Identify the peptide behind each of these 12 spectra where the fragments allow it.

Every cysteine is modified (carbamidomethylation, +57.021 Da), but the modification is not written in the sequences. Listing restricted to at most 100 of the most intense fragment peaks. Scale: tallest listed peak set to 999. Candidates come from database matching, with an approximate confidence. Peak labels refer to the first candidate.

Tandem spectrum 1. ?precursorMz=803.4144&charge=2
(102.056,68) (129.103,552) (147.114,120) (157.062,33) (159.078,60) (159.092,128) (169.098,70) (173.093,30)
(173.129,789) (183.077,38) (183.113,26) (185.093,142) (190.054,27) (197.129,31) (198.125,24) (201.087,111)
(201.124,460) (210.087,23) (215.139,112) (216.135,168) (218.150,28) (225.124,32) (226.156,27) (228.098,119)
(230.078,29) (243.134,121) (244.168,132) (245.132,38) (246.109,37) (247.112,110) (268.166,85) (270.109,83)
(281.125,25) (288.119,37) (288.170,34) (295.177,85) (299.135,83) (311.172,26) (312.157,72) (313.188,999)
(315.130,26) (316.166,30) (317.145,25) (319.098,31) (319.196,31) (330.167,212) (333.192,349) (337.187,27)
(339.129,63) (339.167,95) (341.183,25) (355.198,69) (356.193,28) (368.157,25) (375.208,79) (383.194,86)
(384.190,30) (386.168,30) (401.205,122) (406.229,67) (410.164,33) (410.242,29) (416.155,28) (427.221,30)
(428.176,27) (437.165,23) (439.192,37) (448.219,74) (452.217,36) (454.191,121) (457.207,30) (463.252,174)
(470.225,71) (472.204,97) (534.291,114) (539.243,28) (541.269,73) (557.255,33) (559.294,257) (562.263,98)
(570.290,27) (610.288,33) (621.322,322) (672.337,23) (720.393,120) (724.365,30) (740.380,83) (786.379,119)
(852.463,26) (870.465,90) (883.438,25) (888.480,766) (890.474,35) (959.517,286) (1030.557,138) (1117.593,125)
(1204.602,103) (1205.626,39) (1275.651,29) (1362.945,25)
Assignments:
102.06,imm. E
129.10,y1-H2O
147.11,y1
159.08,internal AS
169.10,internal AP
173.09,internal TA
173.13,a2
183.08,internal EA-H2O
183.11,b2-H2O
201.09,internal EA
201.12,b2
215.14,internal LE-CO
218.15,y2
225.12,internal LE-H2O
228.10,internal ASS-H2O
243.13,internal LE
246.11,internal ASS
268.17,internal PAV
270.11,internal EAS-H2O
288.12,internal EAS
311.17,internal AAPA
312.16,b3-H2O
317.15,internal ASSA
319.20,y3
330.17,b3
355.20,internal PAVS
383.19,b4-H2O
401.21,b4
406.23,y4
463.25,y5
470.23,b5-H2O
534.29,y6
557.26,b6-H2O
559.29,y13++
621.32,y7
720.39,y8
870.47,y10-H2O
888.48,y10
959.52,y11
1030.56,y12
1117.59,y13
1204.60,y14
1275.65,y15
Potential peptides: {"SLEASSAAPAVSAGSTAK as its M+1 isotope": "secure"}
Calculated mass: 1603.8053 Da
Species: Neurospora crassa
Precursor neutral mass: 1604.814 Da (M+1 peak)

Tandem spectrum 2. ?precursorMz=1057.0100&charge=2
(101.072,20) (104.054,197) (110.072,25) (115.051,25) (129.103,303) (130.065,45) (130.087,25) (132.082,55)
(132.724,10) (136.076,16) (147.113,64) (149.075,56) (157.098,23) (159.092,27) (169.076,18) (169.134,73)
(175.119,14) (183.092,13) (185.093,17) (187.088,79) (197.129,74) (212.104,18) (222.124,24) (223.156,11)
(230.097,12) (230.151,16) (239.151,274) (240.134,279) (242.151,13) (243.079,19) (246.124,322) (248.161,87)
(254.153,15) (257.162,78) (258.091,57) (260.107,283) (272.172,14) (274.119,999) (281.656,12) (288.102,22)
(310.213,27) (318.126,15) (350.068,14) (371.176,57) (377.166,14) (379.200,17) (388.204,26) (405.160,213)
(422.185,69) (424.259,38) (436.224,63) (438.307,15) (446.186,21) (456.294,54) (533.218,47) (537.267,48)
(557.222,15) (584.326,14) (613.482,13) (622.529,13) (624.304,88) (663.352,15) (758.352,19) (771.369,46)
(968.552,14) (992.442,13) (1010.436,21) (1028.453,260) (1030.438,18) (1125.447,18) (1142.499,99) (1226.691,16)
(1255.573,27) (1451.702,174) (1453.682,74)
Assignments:
101.07,imm. Q
104.05,imm. M
129.10,y1-H2O
130.09,y1-NH3
147.11,y1
159.09,imm. W
169.13,internal PV-CO
197.13,internal PV
212.10,internal NP
230.10,internal PC-CO
230.15,y2-H2O
246.12,a2
248.16,y2
257.16,internal QK
258.09,internal PC
260.11,internal MQ
274.12,b2
310.21,internal PVI
318.13,internal WM
377.17,a3
379.20,y3
388.20,internal MQK
405.16,b3
424.26,internal PVIN
436.22,y4
438.31,internal KPVI
446.19,internal WMQ
533.22,b4
537.27,y5
624.30,y6
771.37,y7
1010.44,y9-H2O
1028.45,y9
1142.50,y10
1255.57,y11
1451.70,y13
Potential peptides: {"SWMQKPVINPCFSTGMTK as its M+1 isotope": "secure"}
Calculated mass: 2111.0002 Da
Species: Neurospora crassa
Precursor neutral mass: 2112.005 Da (M+1 peak)

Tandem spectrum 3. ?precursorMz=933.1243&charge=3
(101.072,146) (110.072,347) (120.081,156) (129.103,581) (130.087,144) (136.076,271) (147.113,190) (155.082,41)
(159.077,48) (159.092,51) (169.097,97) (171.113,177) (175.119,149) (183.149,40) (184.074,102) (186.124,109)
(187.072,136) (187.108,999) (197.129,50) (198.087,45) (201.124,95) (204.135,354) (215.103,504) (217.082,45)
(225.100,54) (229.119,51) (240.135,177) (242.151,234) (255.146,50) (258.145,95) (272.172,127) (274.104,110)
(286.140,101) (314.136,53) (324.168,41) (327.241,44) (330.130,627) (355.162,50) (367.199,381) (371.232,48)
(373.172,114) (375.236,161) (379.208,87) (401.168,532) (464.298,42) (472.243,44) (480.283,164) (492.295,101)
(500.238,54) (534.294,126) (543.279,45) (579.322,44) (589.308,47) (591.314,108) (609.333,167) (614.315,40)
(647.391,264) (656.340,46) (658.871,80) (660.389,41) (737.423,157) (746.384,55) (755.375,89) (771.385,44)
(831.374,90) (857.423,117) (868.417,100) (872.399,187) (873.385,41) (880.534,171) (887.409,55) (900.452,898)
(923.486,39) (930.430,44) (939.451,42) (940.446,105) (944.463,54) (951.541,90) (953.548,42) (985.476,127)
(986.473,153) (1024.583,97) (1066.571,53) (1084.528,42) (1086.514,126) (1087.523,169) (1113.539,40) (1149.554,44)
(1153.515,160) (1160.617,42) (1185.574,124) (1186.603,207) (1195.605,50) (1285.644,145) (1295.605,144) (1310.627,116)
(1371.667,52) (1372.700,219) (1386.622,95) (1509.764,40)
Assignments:
101.07,imm. Q
129.10,y1-H2O
130.09,y1-NH3
136.08,imm. Y
147.11,y1
186.12,y2-H2O
187.11,a2
204.14,y2
215.10,b2
274.10,internal SAD
286.14,internal VDA
330.13,b3
367.20,y3
371.23,internal LKE
373.17,a4
401.17,b4
472.24,a5
480.28,y4
500.24,b5
534.29,internal KEIY
589.31,y10-H2O++
591.31,y5-H2O
609.33,y5
737.42,y6
872.40,b8
951.54,y8
985.48,b9
986.47,b9 13C
1066.57,y9
1113.54,b10
1149.55,b21-H2O++
1195.61,y10
1310.63,y11
1386.62,b13
Potential peptides: {"DVDAVEKDIQSADVDEDTLKEIYGK as its M+2 isotope": "secure"}
Calculated mass: 2794.3396 Da
Species: Neurospora crassa
Precursor neutral mass: 2796.351 Da (M+2 peak)

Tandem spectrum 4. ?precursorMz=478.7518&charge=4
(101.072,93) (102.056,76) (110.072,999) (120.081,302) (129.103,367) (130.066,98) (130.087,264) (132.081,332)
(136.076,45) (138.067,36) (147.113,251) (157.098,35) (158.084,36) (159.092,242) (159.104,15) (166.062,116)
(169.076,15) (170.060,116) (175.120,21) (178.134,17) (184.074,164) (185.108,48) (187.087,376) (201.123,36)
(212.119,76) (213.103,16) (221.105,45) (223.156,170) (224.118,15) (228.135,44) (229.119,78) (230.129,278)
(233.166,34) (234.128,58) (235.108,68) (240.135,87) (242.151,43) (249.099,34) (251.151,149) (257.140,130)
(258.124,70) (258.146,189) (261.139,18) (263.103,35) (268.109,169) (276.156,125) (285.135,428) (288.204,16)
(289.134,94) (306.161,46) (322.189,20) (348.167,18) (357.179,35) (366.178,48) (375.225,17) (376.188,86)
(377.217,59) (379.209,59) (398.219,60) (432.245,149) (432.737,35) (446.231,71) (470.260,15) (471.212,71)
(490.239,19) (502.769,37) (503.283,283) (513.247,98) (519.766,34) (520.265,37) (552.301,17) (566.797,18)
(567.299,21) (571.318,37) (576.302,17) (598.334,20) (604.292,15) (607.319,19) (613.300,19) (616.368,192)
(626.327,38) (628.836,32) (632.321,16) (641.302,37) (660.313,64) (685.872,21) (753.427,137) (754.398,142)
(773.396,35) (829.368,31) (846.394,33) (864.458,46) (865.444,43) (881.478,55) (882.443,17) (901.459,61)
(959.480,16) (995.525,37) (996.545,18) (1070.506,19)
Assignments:
101.07,imm. Q
102.06,imm. E
110.07,imm. H
120.08,imm. F
129.10,y1-H2O
130.07,y2-NH3++
130.09,y1-NH3
147.11,y1
157.10,internal GV
159.09,imm. W
201.12,internal ID-CO
223.16,internal HI-CO
228.14,internal AGV
229.12,internal ID
230.13,a2
235.11,internal DF-CO
242.15,internal LQ
251.15,internal HI
257.14,internal FH-CO
258.12,b2
258.15,y2-H2O
263.10,internal DF
276.16,y2
285.14,internal FH
322.19,internal HLA
357.18,internal AGVE
366.18,internal HID
375.23,y3
376.19,internal IDF
377.22,y7++
379.21,internal LQH
398.22,internal FHI
432.25,y4
432.74,y8-NH3++
471.21,internal WFH
503.28,y5
513.25,internal FHID
571.32,y10++
616.37,y6
628.84,y11++
753.43,y7
864.46,y8-NH3
881.48,y8
Potential peptides: {"AWFHIDFLQHLAGVEK as its M+1 isotope": "secure"}
Calculated mass: 1909.9839 Da
Species: Neurospora crassa
Precursor neutral mass: 1910.978 Da (M+1 peak)

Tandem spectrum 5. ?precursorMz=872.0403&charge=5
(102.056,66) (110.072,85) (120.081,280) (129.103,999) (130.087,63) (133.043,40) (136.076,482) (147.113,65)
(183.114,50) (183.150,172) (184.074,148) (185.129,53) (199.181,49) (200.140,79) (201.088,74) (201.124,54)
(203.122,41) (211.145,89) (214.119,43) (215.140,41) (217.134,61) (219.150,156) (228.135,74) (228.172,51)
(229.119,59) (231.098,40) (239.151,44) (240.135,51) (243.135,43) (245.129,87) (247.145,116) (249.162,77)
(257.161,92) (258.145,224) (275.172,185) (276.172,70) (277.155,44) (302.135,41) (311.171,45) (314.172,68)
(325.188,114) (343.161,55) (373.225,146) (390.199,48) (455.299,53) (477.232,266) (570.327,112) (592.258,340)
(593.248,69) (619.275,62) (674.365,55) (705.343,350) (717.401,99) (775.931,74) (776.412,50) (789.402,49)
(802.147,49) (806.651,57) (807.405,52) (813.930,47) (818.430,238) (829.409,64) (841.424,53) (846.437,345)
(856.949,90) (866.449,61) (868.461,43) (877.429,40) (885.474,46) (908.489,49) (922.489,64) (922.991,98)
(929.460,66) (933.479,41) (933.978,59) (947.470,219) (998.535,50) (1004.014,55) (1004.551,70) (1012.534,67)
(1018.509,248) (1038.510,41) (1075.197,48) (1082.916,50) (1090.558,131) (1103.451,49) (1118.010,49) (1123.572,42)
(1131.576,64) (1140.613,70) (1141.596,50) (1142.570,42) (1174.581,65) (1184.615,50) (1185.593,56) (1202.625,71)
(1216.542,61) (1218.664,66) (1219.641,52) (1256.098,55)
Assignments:
102.06,imm. E
110.07,imm. H
120.08,imm. F
129.10,y1-H2O
130.09,y1-NH3
133.04,imm. C(cam)
136.08,imm. Y
147.11,y1
183.11,internal SL-H2O
185.13,internal AL
200.14,internal NI-CO
201.09,internal EA
201.12,internal SL
211.15,b2-NH3
214.12,internal VN
215.14,internal EL-CO
217.13,internal PF-CO
219.15,b4-H2O++
228.14,internal NI
228.17,b2
229.12,internal ID
231.10,internal TE
243.14,internal EL
245.13,internal PF
257.16,y2-H2O
258.15,y2-NH3
275.17,y2
276.17,internal FK
277.16,b5-NH3++
302.14,internal TEA
314.17,internal EAL
325.19,b3-NH3
343.16,internal NID
373.23,internal PFK
390.20,y3
455.30,b4
477.23,y4
570.33,b5
592.26,y5
705.34,y6
717.40,b6
813.93,b14-NH3++
818.43,y7
829.41,b7-NH3
846.44,b7
856.95,b15-H2O++
922.49,b16++
922.99,b16++ 13C
929.46,y8-H2O
947.47,y8
1018.51,y9
1075.20,b27+++
1090.56,b9
1118.01,y19++
1131.58,y10
1184.62,y11-H2O
1185.59,y11-NH3
1202.63,y11
1218.66,b10
1256.10,y21++
Potential peptides: {"KVNIDFEPFKPINTSLYLCDN[Deamidated]KFHTEALAELLDSDQK as its M+2 isotope": "uncertain", "KVNIDFEPFKPIN[Deamidated]TSLYLCDNKFHTEALAELLDSDQK as its M+2 isotope": "outside chance", "KVNIDFEPFKPINTSLYLCDNKFHTEALAELLDSDQK as its M+3 isotope": "outside chance"}
Deamidation and a 13C precursor both add about 1 Da.
Species: Neurospora crassa
Precursor neutral mass: 4355.165 Da (M+2 peak)

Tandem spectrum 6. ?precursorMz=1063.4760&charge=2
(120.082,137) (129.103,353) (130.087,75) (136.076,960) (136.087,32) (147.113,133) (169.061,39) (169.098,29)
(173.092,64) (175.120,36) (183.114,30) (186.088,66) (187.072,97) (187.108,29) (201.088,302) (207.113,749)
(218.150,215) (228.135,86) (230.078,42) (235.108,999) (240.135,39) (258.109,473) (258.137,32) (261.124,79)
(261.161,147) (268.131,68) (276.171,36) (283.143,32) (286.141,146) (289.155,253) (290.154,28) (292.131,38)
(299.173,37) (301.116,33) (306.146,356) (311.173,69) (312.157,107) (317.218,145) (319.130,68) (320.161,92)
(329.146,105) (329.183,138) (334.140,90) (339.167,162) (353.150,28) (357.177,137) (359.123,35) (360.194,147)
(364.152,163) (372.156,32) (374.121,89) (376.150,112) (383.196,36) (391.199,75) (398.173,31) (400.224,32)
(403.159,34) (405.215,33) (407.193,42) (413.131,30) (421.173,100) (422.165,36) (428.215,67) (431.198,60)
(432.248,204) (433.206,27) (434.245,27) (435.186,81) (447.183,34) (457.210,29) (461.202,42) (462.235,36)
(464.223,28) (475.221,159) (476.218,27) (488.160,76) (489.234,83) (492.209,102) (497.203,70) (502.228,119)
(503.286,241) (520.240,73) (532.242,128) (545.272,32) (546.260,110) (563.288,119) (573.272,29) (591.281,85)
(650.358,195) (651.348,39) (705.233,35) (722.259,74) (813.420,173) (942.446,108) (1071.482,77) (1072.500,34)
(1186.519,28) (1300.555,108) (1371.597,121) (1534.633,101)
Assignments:
120.08,imm. F
129.10,y1-H2O
130.09,y1-NH3
136.08,imm. Y
147.11,y1
169.06,internal EG-H2O
173.09,internal AE-CO
186.09,internal AN
187.07,internal EG
201.09,internal AE
207.11,a2
218.15,y2
230.08,internal ND
235.11,b2
258.11,internal AEG
268.13,internal EGV-H2O
286.14,internal EGV
301.12,internal AND
306.15,b3
317.22,y3
320.16,internal GVY
334.14,internal FAD
357.18,internal AEGV
359.12,internal NDE
364.15,internal YAE
374.12,internal DEE
391.20,internal GVYA
407.19,a4
421.17,internal YAEG
432.25,y4
433.21,internal FADV
435.19,b4
488.16,internal NDEE
492.21,b5
497.20,internal YFAD
503.29,y5
573.27,b6-H2O
591.28,b6
650.36,y6
813.42,y7
942.45,y8
1071.48,y9
1186.52,y10
1300.56,y11
1371.60,y12
Potential peptides: {"AYAEGVYANDEEYFADVAK as its M+1 isotope": "secure"}
Calculated mass: 2123.9324 Da
Species: Neurospora crassa
Precursor neutral mass: 2124.937 Da (M+1 peak)

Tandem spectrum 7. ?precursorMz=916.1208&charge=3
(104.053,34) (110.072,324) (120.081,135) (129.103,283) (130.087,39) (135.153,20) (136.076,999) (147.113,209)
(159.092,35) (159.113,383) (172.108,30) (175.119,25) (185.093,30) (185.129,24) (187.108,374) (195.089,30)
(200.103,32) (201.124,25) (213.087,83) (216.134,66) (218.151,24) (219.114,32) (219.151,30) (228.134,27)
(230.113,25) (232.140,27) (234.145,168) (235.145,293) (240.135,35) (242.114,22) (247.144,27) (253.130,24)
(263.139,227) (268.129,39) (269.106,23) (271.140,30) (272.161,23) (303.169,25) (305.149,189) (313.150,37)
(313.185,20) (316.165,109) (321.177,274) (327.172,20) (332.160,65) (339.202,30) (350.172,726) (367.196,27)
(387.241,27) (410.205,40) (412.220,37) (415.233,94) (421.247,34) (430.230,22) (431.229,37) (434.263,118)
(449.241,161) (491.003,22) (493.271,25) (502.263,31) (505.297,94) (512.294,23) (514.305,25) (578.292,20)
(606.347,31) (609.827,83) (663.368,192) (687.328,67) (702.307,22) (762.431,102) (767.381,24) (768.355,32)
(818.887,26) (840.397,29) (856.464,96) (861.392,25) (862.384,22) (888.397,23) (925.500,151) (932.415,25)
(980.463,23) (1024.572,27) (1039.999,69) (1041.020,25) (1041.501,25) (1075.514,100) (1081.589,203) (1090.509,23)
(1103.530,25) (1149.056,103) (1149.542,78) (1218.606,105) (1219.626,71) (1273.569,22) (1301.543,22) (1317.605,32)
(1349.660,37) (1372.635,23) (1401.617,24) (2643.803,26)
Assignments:
104.05,imm. M
110.07,imm. H
120.08,imm. F
129.10,y1-H2O
130.09,y1-NH3
136.08,imm. Y
147.11,y1
159.11,a2
185.13,internal AL
187.11,b2
195.09,internal HG
201.12,internal LS
216.13,y2-H2O
219.11,internal FA
219.15,internal VF-CO
228.13,internal QV
230.11,internal GTA
234.15,y2
235.15,internal VY-CO
247.14,internal VF
263.14,internal VY
269.11,internal MH
272.16,internal ALS
303.17,y3-H2O
321.18,y3
332.16,b3-H2O
350.17,b3
410.21,internal YVF
421.25,a4
431.23,b4-H2O
434.26,y4
449.24,b4
505.30,y5
578.29,b5-H2O
606.35,y6
609.83,y12++
663.37,y7
762.43,y8
861.39,b16++
925.50,y9
1024.57,y10
1081.59,y11
1149.06,y22++
Potential peptides: {"SVYVFAGSKDDQVMHGVYVGTALSSK as its M+1 isotope": "secure"}
Calculated mass: 2744.3480 Da
Species: Neurospora crassa
Precursor neutral mass: 2745.341 Da (M+1 peak)

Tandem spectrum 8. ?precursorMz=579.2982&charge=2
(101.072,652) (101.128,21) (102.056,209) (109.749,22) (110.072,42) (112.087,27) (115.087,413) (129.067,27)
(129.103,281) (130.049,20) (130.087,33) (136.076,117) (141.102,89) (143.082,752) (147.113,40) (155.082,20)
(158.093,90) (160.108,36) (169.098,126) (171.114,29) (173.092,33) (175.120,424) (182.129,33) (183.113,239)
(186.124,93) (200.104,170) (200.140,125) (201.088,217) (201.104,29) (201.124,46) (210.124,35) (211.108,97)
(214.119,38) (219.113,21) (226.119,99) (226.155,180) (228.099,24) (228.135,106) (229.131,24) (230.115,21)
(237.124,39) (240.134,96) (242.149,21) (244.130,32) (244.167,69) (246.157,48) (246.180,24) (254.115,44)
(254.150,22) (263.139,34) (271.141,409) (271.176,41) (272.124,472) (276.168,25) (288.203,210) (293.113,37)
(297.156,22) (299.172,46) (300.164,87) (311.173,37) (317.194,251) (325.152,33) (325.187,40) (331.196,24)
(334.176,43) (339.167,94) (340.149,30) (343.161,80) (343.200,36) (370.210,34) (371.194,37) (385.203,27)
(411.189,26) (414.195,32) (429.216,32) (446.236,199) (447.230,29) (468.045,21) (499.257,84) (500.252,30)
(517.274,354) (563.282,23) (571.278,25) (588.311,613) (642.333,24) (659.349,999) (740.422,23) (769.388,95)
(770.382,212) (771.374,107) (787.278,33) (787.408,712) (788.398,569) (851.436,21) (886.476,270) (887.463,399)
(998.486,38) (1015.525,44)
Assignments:
101.07,imm. Q
102.06,imm. E
112.09,imm. R-NH3
115.09,a2
143.08,b2
158.09,y1-NH3
173.09,internal AQ[Deamidated]-CO
175.12,y1
200.10,internal QA
200.14,internal VQ-CO
201.09,internal AQ[Deamidated]
214.12,internal AAA
228.14,internal VQ
229.13,y2-NH3
244.13,a3
246.16,y2
254.12,b3-H2O
271.14,internal QAA
272.12,b3
299.17,internal VQA
300.16,y3-NH3
317.19,y3
343.16,internal AAAE
343.20,a4
370.21,internal VQAA
371.19,b4
385.20,y8-H2O++
446.24,y4
499.26,b5
500.25,y5-NH3
517.27,y5
588.31,y6
659.35,y7
770.38,y8-NH3
787.41,y8
886.48,y9
998.49,y10-NH3
1015.53,y10
Potential peptides: {"AAQ[Deamidated]VQAAAEAAR": "favoured", "AAQVQ[Deamidated]AAAEAAR": "outside chance"}
These differ only in where the modification sits.
Species: Neurospora crassa
Precursor neutral mass: 1156.582 Da

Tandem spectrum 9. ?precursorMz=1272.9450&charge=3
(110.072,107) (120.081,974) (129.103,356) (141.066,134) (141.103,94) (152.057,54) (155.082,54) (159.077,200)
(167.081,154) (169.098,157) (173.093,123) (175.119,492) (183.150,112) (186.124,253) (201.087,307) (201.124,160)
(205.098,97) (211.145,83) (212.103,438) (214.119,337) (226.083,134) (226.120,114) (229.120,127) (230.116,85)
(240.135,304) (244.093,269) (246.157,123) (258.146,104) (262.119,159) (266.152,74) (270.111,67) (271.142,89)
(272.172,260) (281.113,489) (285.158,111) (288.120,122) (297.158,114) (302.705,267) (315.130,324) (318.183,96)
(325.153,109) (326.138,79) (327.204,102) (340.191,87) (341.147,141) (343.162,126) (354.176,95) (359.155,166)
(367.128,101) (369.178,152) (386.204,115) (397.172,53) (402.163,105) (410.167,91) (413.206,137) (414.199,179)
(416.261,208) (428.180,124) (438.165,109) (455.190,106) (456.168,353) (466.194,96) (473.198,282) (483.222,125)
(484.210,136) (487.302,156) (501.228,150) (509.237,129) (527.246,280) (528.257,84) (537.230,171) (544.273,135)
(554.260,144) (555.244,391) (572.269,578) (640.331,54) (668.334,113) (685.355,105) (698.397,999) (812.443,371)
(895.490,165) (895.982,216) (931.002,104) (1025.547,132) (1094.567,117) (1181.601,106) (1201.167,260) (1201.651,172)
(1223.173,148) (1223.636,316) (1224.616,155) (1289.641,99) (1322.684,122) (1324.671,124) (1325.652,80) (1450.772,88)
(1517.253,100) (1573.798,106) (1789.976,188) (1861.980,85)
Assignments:
141.07,b2-H2O
159.08,b2
175.12,y1
212.10,b3-H2O
230.12,b3
246.16,y2
270.11,internal SAE-H2O
271.14,internal GNV
285.16,internal NVA
288.12,internal SAE
315.13,internal AEN
325.15,internal ENV-H2O
327.20,internal NVI
341.15,b4-H2O
343.16,internal ENV
359.16,b4
386.20,internal NVAT
402.16,internal SAEN
414.20,internal AENV
416.26,y4
455.19,b5-H2O
456.17,b5-NH3
473.20,b5
487.30,y5
544.27,a6
554.26,b6-H2O
555.24,b6-NH3
572.27,b6
668.33,b7-NH3
685.36,b7
698.40,y7
812.44,y8
895.49,y17-H3PO4++
931.00,y18-H3PO4++
1025.55,y10
1094.57,y11-H3PO4
1223.64,y12-H3PO4
1322.68,y13-H3PO4
1324.67,y25-H3PO4++
1450.77,y14-H3PO4
1517.25,y29-H3PO4++
1573.80,y30-H3PO4++
1789.98,y17-H3PO4
Potential peptides: {"ASAENVIN[Deamidated]GNVATDEEIEAPLEKVES[Phospho]NVNPNAGLAR as its M+1 isotope": "uncertain", "ASAENVINGNVATDEEIEAPLEKVES[Phospho]NVNPNAGLAR as its M+2 isotope": "outside chance", "ASAENVINGN[Deamidated]VATDEEIEAPLEKVES[Phospho]NVNPNAGLAR as its M+1 isotope": "outside chance"}
Deamidation and a 13C precursor both add about 1 Da.
Species: Neurospora crassa
Precursor neutral mass: 3815.813 Da (M+1 peak)

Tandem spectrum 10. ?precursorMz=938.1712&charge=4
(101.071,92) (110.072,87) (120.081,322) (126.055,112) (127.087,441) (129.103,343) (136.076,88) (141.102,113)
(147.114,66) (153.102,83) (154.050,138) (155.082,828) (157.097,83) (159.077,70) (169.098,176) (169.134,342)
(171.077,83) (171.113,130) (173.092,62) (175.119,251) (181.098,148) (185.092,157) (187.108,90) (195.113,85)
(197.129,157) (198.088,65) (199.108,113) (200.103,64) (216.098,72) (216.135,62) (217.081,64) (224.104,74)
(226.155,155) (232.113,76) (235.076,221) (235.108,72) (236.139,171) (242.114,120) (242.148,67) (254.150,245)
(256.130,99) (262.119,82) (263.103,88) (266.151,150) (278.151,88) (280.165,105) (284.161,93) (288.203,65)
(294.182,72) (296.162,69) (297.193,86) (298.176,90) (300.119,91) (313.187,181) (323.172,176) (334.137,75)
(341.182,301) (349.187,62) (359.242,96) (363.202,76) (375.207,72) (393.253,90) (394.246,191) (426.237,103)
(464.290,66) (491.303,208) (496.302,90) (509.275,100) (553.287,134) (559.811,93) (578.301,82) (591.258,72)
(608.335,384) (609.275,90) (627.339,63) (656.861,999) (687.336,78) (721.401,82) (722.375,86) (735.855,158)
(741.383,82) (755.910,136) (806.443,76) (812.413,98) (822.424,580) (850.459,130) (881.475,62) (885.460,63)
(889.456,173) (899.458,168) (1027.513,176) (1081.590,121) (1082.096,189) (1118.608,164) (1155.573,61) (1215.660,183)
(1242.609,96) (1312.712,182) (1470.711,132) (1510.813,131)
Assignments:
101.07,imm. Q
110.07,imm. H
120.08,imm. F
171.08,b2-CH4SO
175.12,y1
235.08,b2
288.20,y2
359.24,y3
496.30,y4
578.30,y11++
591.26,b5-H2O
609.28,b5
627.34,y5
687.34,y13++
735.86,y14++
741.38,y6
812.41,y7
899.46,y8
1027.51,y10
1155.57,y11
1242.61,y12
1470.71,y14
Potential peptides: {"SM[Oxidation]FNLLCVSETAQS[Phospho]PVTGASTPMSQGASANMHALR as its M+2 isotope": "uncertain", "SM[Oxidation]FNLLCVS[Phospho]ETAQSPVTGASTPMSQGASANMHALR as its M+2 isotope": "outside chance", "SM[Oxidation]FNLLCVSET[Phospho]AQSPVTGASTPMSQGASANMHALR as its M+2 isotope": "outside chance", "SM[Oxidation]FNLLCVSETAQSPVT[Phospho]GASTPMSQGASANMHALR as its M+2 isotope": "outside chance"}
These differ only in where the modification sits.
Precursor neutral mass: 3748.656 Da (M+2 peak)

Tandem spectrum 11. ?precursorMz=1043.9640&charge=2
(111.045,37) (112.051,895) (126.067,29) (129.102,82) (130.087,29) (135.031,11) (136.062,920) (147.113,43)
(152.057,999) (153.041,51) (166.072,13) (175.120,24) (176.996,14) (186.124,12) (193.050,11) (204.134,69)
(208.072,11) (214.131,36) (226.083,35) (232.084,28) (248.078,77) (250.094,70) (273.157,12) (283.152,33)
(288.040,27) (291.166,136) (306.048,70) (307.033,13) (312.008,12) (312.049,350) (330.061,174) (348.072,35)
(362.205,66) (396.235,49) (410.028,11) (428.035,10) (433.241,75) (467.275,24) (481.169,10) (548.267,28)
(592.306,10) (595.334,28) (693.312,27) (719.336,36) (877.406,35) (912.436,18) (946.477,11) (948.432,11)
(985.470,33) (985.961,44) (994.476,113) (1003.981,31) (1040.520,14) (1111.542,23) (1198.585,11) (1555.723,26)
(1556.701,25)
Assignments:
129.10,y1-H2O
130.09,y1-NH3
147.11,y1
186.12,y2-H2O
204.13,y2
214.13,b2
273.16,y3-H2O
283.15,b3-H3PO4
291.17,y3
362.21,y4
396.24,b4-H3PO4
433.24,y5
467.28,b5-H3PO4
548.27,y6
595.33,b6-H3PO4
693.31,b6
719.34,y8
877.41,y10
948.43,y11
994.48,p-H3PO4++
1040.52,b10-H3PO4
1111.54,b11-H3PO4
1198.59,b12-H3PO4
1555.72,b16-H3PO4
Potential peptides: {"RGS[Phospho]LAQTSEQASAGNDAASGK as its M+1 isotope": "secure"}
Calculated mass: 2084.9124 Da
Species: Neurospora crassa
Precursor neutral mass: 2085.913 Da (M+1 peak)

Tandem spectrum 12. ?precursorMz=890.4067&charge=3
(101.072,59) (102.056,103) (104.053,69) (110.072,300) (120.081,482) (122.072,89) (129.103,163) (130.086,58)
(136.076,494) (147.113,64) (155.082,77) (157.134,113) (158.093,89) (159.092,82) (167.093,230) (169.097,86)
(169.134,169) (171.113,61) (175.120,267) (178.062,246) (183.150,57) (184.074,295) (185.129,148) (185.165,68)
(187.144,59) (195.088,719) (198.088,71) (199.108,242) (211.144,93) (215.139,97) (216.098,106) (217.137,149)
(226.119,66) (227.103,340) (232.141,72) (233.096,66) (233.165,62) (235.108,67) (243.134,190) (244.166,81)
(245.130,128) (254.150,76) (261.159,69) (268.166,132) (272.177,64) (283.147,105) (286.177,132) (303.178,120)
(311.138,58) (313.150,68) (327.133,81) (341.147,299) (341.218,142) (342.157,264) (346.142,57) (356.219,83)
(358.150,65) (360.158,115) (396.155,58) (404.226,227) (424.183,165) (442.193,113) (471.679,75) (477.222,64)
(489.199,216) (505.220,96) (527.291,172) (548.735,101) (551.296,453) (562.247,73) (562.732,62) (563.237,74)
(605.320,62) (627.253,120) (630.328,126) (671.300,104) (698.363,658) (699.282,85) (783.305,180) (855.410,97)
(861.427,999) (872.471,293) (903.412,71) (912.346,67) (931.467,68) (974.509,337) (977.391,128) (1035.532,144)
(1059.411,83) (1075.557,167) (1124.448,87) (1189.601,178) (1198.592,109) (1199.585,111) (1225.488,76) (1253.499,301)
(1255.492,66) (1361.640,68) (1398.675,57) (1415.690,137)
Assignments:
102.06,imm. E
110.07,imm. H
120.08,imm. F
136.08,imm. Y
158.09,y1-NH3
167.09,a2
175.12,y1
187.14,internal TL-CO
195.09,b2
198.09,internal NT-H2O
199.11,internal EP-CO
215.14,internal TL
216.10,internal NT
227.10,internal EP
232.14,y2
283.15,internal FY-CO
303.18,y3
311.14,internal FY
341.15,b6-H2O++
342.16,b3
358.15,internal YGH
404.23,y4
442.19,internal PENT
477.22,a4
489.20,b8++
505.22,b4
551.30,y5
562.25,b5
562.73,b9++
563.24,b9++ 13C
627.25,b10++
698.36,y6
861.43,y7
974.51,y8
977.39,b8
1075.56,y9
1189.60,y10
1253.50,b10
1398.68,y12-NH3
1415.69,y12
Potential peptides: {"GHFYGHYDFEPENTLYFFTAGR as its M+1 isotope": "secure"}
Calculated mass: 2667.1819 Da
Species: Neurospora crassa
Precursor neutral mass: 2668.198 Da (M+1 peak)

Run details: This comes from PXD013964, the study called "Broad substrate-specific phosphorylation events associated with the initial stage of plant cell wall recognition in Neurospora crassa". Taxon: Neurospora crassa. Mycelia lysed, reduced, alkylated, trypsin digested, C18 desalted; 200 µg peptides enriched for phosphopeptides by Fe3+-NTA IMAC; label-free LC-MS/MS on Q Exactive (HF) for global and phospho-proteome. Protease used: trypsin.